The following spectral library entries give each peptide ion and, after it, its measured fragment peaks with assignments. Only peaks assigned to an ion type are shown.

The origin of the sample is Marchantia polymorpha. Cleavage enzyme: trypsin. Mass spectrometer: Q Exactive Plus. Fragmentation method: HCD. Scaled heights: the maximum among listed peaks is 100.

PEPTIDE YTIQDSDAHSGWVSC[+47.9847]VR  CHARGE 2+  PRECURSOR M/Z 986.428
136.075 (rel. 1.0) imm(Y)
158.092 (rel. 2.1) y1-NH3
175.118 (rel. 100.0) y1
237.123 (rel. 2.1) a2
242.150 (rel. 1.2) int. IQ
247.107 (rel. 1.9) b2-H2O
265.118 (rel. 2.3) b2
274.186 (rel. 29.2) y2
360.191 (rel. 2.1) b3-H2O
425.179 (rel. 3.5) y3
512.213 (rel. 4.4) y4
854.377 (rel. 1.1) y7
1031.447 (rel. 2.2) b9
1118.473 (rel. 1.3) b10
1175.498 (rel. 2.2) b11
1333.577 (rel. 1.5) y12-H2O
1351.569 (rel. 1.5) y12
1361.574 (rel. 4.0) b12
1442.635 (rel. 1.4) b13-H2O
1460.631 (rel. 4.4) b13
1466.586 (rel. 1.2) y13
1529.653 (rel. 1.5) b14-H2O
1547.659 (rel. 1.8) b14
Est. probability: 90%

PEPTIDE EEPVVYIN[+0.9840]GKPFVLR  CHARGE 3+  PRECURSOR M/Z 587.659
102.055 (rel. 16.1) a1
120.081 (rel. 10.8) imm(F)
136.076 (rel. 28.3) imm(Y)
169.133 (rel. 100.0) int. PV-CO
171.149 (rel. 5.8) int. VV-CO
175.119 (rel. 26.8) y1
185.165 (rel. 4.7) int. VL-CO
186.123 (rel. 9.9) int. GK
197.128 (rel. 69.0) int. PV
199.144 (rel. 7.5) int. VV
201.123 (rel. 4.2) int. IN[+0.9840]-CO
213.159 (rel. 3.3) int. VL
229.117 (rel. 3.3) int. IN[+0.9840]
231.097 (rel. 48.0) a2
235.144 (rel. 18.5) int. VY-CO
241.081 (rel. 22.4) b2-H2O
249.159 (rel. 25.6) int. YI-CO
259.092 (rel. 24.0) b2
263.138 (rel. 25.9) int. VY
277.155 (rel. 6.9) int. YI
288.202 (rel. 3.5) y2
296.196 (rel. 39.0) int. PVV
301.149 (rel. 6.9) int. N[+0.9840]GK
316.200 (rel. 24.7) y5(2+)
338.134 (rel. 13.9) b3-H2O
362.207 (rel. 5.5) int. VVY
376.224 (rel. 2.8) int. VYI
387.273 (rel. 3.2) y3
392.183 (rel. 3.4) int. YIN[+0.9840]
408.759 (rel. 12.5) y7(2+)
414.233 (rel. 6.5) int. IN[+0.9840]GK
437.203 (rel. 15.6) b4-H2O
459.260 (rel. 24.6) int. PVVY
466.272 (rel. 40.8) y8(2+)
491.249 (rel. 5.0) int. VYIN[+0.9840]
501.629 (rel. 36.4) y13(3+)
522.813 (rel. 39.6) y9(2+)
534.339 (rel. 5.8) y4
536.274 (rel. 3.5) b5-H2O
572.343 (rel. 6.0) int. PVVYI
604.344 (rel. 53.9) y10(2+)
631.392 (rel. 75.9) y5
645.369 (rel. 4.8) y11-NH3(2+)
653.879 (rel. 72.7) y11(2+)
687.369 (rel. 6.2) int. PVVYIN[+0.9840]
703.413 (rel. 17.2) y12(2+)
751.939 (rel. 19.8) y13(2+)
759.483 (rel. 3.2) y6
816.507 (rel. 30.4) y7
914.509 (rel. 5.0) y8-NH3
931.534 (rel. 75.9) y8
1044.616 (rel. 23.3) y9
1207.683 (rel. 14.3) y10
1306.742 (rel. 7.5) y11
Est. probability: 99%